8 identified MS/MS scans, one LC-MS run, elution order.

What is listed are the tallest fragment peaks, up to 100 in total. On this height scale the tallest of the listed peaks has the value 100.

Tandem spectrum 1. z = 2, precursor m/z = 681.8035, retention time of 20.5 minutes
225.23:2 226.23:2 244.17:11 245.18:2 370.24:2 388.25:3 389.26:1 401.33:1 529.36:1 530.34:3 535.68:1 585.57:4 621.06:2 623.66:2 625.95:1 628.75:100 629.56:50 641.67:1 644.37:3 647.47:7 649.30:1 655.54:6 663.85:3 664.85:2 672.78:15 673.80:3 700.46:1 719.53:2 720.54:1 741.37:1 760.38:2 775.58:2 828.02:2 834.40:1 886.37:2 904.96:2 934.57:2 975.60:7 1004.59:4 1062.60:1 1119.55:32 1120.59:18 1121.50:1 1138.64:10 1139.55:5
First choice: SHYAEMN(+0.98)GIDPK
Conf.: 98%
Also possible: none
Modifications: deamidation on N7
Theoretical neutral mass: 1361.5922 Da
Bond coverage: 6 of 11
Ions assigned: 225.23 = b2; 226.23 = y2-H2O; 244.17 = y2; 388.25 = b3; 389.26 = b3 13C; 644.37 = y6; 672.78 = precursor-H2O++; 719.53 = b6; 720.54 = b6 13C; 834.40 = b7; 975.60 = y9; 1004.59 = b9; 1119.55 = b10; 1138.64 = y10; 1139.55 = y10 13C

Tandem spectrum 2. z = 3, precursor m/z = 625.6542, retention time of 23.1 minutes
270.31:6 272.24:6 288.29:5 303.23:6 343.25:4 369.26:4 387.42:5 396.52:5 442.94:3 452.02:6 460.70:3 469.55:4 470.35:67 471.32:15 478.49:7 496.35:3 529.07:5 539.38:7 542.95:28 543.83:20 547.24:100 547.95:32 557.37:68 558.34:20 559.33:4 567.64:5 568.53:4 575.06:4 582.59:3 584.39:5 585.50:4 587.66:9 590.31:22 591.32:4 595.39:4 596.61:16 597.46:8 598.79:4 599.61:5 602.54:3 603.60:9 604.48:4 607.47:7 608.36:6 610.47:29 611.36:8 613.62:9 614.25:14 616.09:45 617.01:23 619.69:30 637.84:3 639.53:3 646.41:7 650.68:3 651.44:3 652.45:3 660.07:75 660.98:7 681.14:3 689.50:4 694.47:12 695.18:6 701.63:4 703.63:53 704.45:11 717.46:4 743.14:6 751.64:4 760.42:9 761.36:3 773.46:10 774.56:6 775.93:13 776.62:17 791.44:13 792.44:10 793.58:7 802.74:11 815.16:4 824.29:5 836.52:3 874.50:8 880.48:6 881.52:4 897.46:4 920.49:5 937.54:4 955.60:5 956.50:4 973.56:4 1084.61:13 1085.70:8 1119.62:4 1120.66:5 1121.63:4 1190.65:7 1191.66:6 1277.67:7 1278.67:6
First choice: IDVKPVSSEEYASPTPR
Conf.: 99%
Also possible: none
Modifications: none
Theoretical neutral mass: 1873.9422 Da
Bond coverage: 5 of 16
Ions assigned: 272.24 = y2; 470.35 = y4; 471.32 = y4 13C; 539.38 = y5-H2O; 542.95 = b10++; 557.37 = y5; 558.34 = y5 13C; 603.60 = y11-H2O++; 610.47 = y6-H2O; 619.69 = precursor-H2O+++; 660.07 = b12++; 694.47 = b13-H2O++; 703.63 = b13++; 773.46 = y7-H2O; 791.44 = y7; 802.74 = b15++; 920.49 = y8; 955.60 = b9; 956.50 = b9 13C; 1084.61 = b10; 1085.70 = b10 13C

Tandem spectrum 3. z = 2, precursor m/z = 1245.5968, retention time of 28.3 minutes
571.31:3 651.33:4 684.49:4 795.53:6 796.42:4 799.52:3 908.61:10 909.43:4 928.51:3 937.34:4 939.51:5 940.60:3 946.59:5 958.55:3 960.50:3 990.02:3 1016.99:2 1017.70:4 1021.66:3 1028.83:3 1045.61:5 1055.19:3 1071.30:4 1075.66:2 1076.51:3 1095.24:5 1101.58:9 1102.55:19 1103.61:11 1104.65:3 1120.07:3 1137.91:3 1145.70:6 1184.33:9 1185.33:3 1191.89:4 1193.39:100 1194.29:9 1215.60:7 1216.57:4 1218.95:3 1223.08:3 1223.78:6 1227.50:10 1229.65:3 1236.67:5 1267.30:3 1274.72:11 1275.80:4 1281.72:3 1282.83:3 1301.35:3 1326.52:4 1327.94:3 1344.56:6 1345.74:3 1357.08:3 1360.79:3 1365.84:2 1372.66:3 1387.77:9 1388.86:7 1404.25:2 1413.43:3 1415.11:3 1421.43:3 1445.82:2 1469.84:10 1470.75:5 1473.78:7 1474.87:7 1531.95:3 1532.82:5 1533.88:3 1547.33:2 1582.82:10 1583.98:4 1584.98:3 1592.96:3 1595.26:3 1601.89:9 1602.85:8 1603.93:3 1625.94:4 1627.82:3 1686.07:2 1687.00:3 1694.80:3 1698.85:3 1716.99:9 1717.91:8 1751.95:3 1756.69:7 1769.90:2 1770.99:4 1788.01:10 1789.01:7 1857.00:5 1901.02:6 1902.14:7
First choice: TLC(+57.02)TILADKEEIGSYGSTGMQSK picked at isotope +1
Conf.: 99%
Also possible: none
Modifications: carbamidomethylation on C3
Theoretical neutral mass: 2488.1825 Da
Bond coverage: 13 of 22
Ions assigned: 571.31 = b5-H2O; 651.33 = y6; 684.49 = b6-H2O; 795.53 = y8; 958.55 = y9; 1045.61 = y10; 1102.55 = y11; 1103.61 = y11 13C; 1145.70 = b10; 1215.60 = y12; 1216.57 = y12 13C; 1274.72 = b11; 1275.80 = b11 13C; 1387.77 = b12; 1388.86 = b12 13C; 1473.78 = y14; 1474.87 = y14 13C; 1531.95 = b14; 1601.89 = y15; 1602.85 = y15 13C; 1698.85 = y16-H2O; 1716.99 = y16; 1717.91 = y16 13C; 1751.95 = b16; 1769.90 = y17-H2O; 1788.01 = y17; 1789.01 = y17 13C; 1901.02 = y18; 1902.14 = y18 13C

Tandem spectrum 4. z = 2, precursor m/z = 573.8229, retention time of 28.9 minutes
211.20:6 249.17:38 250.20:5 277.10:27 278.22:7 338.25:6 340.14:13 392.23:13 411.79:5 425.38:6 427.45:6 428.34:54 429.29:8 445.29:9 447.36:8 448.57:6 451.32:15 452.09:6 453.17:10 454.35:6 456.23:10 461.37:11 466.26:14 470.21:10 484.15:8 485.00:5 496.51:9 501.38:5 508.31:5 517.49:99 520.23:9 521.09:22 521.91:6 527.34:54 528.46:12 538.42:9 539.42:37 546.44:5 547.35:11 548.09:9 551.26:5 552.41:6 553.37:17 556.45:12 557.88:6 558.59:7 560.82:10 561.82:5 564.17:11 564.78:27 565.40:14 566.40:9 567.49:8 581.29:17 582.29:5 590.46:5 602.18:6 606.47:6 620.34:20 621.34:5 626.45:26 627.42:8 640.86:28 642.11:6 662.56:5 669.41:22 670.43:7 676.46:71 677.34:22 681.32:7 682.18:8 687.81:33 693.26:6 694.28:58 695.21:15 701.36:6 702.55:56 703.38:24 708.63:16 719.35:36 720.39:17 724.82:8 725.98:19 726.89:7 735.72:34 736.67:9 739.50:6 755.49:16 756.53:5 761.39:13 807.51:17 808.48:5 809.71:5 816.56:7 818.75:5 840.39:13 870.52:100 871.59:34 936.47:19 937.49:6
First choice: YLN(+0.98)EVVPALK
Conf.: 99%
Also possible: none
Modifications: deamidation on N3
Theoretical neutral mass: 1145.6332 Da
Bond coverage: 6 of 9
Ions assigned: 249.17 = a2; 277.10 = b2; 392.23 = b3; 428.34 = y4; 429.29 = y4 13C; 521.09 = b4; 521.91 = b4 13C; 527.34 = y5; 528.46 = y5 13C; 564.78 = precursor-H2O++; 620.34 = b5; 621.34 = b5 13C; 626.45 = y6; 627.42 = y6 13C; 701.36 = b6-H2O; 719.35 = b6; 720.39 = b6 13C; 755.49 = y7; 756.53 = y7 13C; 816.56 = b7; 870.52 = y8; 871.59 = y8 13C

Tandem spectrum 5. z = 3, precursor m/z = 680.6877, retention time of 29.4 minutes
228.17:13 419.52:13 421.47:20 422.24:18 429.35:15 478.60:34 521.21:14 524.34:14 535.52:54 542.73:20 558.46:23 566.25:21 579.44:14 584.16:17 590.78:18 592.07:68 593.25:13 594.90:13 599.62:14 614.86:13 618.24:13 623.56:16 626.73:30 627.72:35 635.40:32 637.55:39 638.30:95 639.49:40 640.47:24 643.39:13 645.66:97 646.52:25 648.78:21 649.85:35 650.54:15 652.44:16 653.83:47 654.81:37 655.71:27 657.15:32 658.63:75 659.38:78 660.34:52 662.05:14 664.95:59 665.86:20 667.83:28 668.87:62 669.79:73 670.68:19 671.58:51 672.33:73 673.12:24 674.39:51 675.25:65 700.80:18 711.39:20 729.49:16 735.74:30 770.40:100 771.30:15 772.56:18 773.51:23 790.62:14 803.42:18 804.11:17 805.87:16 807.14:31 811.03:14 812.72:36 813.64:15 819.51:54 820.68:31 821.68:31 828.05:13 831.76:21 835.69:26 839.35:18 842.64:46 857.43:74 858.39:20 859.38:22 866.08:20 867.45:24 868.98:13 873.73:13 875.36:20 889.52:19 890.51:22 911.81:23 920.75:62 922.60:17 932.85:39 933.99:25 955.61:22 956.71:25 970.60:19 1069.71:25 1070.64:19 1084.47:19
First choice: FRPVASAILNLSPDHMDR picked at isotope +1
Conf.: 99%
Also possible: none
Modifications: none
Theoretical neutral mass: 2038.0418 Da
Bond coverage: 9 of 17
Ions assigned: 421.47 = y3; 478.60 = b9++; 535.52 = b10++; 558.46 = y4; 592.07 = b11++; 599.62 = y10++; 635.40 = b12++; 658.63 = b6; 674.39 = precursor-H2O+++; 729.49 = b7; 770.40 = y6; 771.30 = y6 13C; 842.64 = b8; 857.43 = y7; 858.39 = y7 13C; 955.61 = b9; 970.60 = y8; 1069.71 = b10; 1070.64 = b10 13C; 1084.47 = y9

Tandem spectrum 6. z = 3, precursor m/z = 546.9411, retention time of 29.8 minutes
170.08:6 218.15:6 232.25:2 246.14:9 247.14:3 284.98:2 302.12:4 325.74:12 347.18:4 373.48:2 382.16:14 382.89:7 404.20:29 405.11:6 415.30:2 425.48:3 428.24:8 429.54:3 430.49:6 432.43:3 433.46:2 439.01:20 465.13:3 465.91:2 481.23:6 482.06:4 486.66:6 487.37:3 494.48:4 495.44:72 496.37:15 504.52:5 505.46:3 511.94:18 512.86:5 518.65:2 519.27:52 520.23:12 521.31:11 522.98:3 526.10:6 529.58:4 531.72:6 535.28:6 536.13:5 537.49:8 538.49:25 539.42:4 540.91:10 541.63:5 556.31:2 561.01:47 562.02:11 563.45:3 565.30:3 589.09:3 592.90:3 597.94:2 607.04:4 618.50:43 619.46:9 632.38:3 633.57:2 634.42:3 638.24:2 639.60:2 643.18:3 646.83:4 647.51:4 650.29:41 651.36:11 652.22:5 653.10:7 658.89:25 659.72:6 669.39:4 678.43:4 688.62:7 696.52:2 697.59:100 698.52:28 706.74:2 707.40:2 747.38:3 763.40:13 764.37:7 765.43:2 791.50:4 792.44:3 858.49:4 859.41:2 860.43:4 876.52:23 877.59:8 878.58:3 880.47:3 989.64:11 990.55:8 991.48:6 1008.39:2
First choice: NMPVHIAIIMDGN(+0.98)GR
Conf.: 98%
Also possible: none
Modifications: deamidation on N13
Theoretical neutral mass: 1637.8018 Da
Bond coverage: 6 of 14
Ions assigned: 218.15 = a2; 232.25 = y2; 246.14 = b2; 325.74 = y6++; 347.18 = y3; 382.16 = y7++ or b7++; 404.20 = y4; 405.11 = y4 13C; 439.01 = b8++ or y8++; 495.44 = b9++; 519.27 = y5; 520.23 = y5 13C; 540.91 = precursor-H2O+++; 561.01 = b10++; 618.50 = b11++; 650.29 = y6; 651.36 = y6 13C; 697.59 = y13++; 763.40 = y7 or b7; 876.52 = b8 or y8; 989.64 = b9; 990.55 = b9 13C

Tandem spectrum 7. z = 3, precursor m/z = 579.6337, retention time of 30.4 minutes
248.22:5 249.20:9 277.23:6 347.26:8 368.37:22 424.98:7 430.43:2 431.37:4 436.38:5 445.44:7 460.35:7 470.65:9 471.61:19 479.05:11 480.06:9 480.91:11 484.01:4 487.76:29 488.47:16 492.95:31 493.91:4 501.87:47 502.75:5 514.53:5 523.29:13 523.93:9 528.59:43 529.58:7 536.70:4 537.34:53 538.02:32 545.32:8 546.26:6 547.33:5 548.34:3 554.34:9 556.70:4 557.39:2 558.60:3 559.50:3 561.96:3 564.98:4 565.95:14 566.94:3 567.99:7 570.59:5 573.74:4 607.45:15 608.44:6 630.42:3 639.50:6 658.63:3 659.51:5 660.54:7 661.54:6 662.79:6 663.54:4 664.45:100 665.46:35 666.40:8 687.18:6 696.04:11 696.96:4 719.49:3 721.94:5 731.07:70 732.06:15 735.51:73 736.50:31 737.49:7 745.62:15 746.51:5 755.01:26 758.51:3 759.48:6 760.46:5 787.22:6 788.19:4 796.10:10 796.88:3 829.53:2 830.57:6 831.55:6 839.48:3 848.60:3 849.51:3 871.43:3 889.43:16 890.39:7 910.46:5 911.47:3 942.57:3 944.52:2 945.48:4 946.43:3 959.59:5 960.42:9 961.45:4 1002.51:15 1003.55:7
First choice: YLSGHN(+0.98)DTLAGFLVTK
Conf.: 90%
Also possible: none
Modifications: deamidation on N6
Theoretical neutral mass: 1735.8781 Da
Bond coverage: 9 of 15
Ions assigned: 248.22 = y2; 249.20 = a2; 277.23 = b2; 347.26 = y3; 368.37 = y7++; 460.35 = y4; 487.76 = y14+++; 492.95 = b9-H2O++; 501.87 = b9++; 523.93 = y10-H2O++; 537.34 = b10++; 565.95 = b11++; 607.45 = y5; 608.44 = y5 13C; 664.45 = y6; 665.46 = y6 13C; 696.04 = b13++; 731.07 = y14++; 735.51 = y7; 736.50 = y7 13C; 745.62 = b14++; 796.10 = b15++; 848.60 = y8; 889.43 = b8; 890.39 = b8 13C; 1002.51 = b9; 1003.55 = b9 13C

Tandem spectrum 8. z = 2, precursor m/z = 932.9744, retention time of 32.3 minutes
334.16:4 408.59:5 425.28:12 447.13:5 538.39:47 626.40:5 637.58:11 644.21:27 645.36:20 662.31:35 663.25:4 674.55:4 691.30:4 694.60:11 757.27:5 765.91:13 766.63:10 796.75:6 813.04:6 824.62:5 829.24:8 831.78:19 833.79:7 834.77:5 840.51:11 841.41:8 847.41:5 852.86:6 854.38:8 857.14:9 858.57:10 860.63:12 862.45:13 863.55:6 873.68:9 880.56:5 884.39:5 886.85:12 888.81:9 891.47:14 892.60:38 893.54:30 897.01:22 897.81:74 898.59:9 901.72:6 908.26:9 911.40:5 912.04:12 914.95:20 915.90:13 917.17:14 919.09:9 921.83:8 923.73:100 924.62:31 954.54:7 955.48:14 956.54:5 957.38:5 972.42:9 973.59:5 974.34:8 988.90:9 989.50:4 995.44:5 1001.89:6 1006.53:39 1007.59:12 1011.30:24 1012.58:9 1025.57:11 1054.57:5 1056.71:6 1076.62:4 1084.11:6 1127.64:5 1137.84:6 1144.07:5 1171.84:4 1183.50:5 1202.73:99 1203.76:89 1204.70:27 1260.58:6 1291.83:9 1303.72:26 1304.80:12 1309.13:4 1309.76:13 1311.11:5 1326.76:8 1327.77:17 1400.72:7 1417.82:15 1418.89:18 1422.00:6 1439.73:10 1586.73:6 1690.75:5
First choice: AMMLNTPVNPTGVLYSR picked at isotope +1
Conf.: 99%
Also possible: none
Modifications: none
Theoretical neutral mass: 1862.9383 Da
Bond coverage: 12 of 16
Ions assigned: 334.16 = b3; 425.28 = y3; 538.39 = y4; 637.58 = y5; 662.31 = b6; 663.25 = b6 13C; 694.60 = y6; 765.91 = y14++; 831.78 = y15++; 840.51 = b8-H2O; 858.57 = b8; 892.60 = y8; 897.01 = y16++; 923.73 = precursor-H2O++; 954.54 = b9-H2O; 955.48 = b9-NH3; 956.54 = b9-NH3 13C; 972.42 = b9; 973.59 = b9 13C; 989.50 = y9-NH3; 1006.53 = y9; 1007.59 = y9 13C; 1202.73 = y11; 1203.76 = y11 13C; 1303.72 = y12; 1304.80 = y12 13C; 1309.76 = b13-NH3; 1326.76 = b13; 1400.72 = y13-NH3; 1417.82 = y13; 1439.73 = b14

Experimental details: The material is from Eubacterium limosum. Anaerobic cultures harvested at OD600 0.45; cryogrinding, RIPA and urea/thiourea lysis, TCA precipitation, trypsin digestion; 2D LC (high-pH C18, 8 fractions, then low-pH C18) on Orbitrap Fusion with CID/ETD ion-trap MS2. Conditions of this sample: strain: ATCC 8486; material: cells; medium: defined medium with 50 mM proline betaine; treatment: growth substrate proline betaine. Peptides were generated by digestion with trypsin. The instrument used was Orbitrap Fusion. MS2 resolution: low (0.5 m/z tolerance).